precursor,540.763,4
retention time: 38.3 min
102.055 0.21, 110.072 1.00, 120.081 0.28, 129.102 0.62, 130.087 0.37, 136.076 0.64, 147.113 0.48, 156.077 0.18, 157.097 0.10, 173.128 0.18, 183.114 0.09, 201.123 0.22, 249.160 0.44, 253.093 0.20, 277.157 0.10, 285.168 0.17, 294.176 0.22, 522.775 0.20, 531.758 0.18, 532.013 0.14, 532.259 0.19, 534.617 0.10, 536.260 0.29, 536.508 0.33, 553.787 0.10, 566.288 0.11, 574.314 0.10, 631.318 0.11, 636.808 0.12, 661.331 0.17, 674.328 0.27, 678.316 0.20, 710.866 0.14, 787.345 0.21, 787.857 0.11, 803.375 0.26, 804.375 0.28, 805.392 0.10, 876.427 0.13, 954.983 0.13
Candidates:
1. HDGVNYIRTSEEGDFRHK: 0.90
Modified residues: none | Theoretical neutral mass: 2159.0144 Da | Source protein: Junctional adhesion molecule C (Jam3, Q9D8B7) | Organism: Mus musculus | Observed mass: 2159.023 Da
Assignments:
ion	m/z
y1	147.113
y4^2	294.176
y14^2	876.427
b2	253.093
b11^2	636.808
b14^2	787.345
y1-H2O	129.102
y1-NH3	130.087
precursor-H2O^4	536.260
precursor-NH3^4	536.508
int(GV)	157.097
int(YI-CO)	249.160
int(YI)	277.157
immonium E	102.055
immonium H	110.072
immonium F	120.081
immonium Y	136.076

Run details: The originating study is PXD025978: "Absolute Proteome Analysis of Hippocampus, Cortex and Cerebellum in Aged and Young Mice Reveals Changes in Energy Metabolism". Sample from Mus musculus. Recorded for this sample: strain: C57BL/10J; extract: SDS lysate, MED FASP LysC and trypsin digest. Protein digestion was performed with trypsin. MS/MS on Q Exactive HF, fragmentation by HCD.